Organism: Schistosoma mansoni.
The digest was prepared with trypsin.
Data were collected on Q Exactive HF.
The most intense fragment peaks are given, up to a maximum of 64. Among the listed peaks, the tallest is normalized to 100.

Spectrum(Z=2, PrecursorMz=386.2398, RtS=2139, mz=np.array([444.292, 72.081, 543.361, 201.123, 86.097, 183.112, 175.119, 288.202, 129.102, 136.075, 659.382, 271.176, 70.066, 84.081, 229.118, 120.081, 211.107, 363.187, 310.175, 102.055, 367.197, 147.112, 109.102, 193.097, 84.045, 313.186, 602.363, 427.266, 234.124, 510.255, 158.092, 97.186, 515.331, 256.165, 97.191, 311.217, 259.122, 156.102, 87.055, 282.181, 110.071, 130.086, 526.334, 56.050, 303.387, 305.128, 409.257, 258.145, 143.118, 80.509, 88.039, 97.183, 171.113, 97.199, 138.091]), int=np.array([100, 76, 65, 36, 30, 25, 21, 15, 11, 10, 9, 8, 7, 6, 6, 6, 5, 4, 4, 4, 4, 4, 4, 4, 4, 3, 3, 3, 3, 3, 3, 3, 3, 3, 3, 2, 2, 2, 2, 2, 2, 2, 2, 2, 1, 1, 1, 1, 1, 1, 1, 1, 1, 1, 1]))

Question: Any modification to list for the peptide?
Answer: No, nothing to report.

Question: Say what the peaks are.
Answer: y1 +R at 175.119 | y2 +L at 288.202 | y4 +GV at 444.292 | y5 +V at 543.361 | b2 +EV at 229.118 | y1-NH3 at 158.092 | y2-NH3 at 271.176 | y4-NH3 at 427.266 | y5-NH3 at 526.334 | b2-H2O at 211.107 | b3-H2O at 310.175 | b4-H2O at 367.197 | a1 at 102.055 | a2 at 201.123 | internal VVG at 256.165 | immonium V at 72.081 | immonium E-H2O at 84.045 | immonium L/I at 86.097

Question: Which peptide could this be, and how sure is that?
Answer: EVVGVLR
Certainty: fairly confident
Probably co-isolated: LGSNLLR, 2+, precursor 386.74. Ions: b2 at 171.113 | b3 at 258.145 | y4 at 515.331 | y5 at 602.363 | y6 at 659.382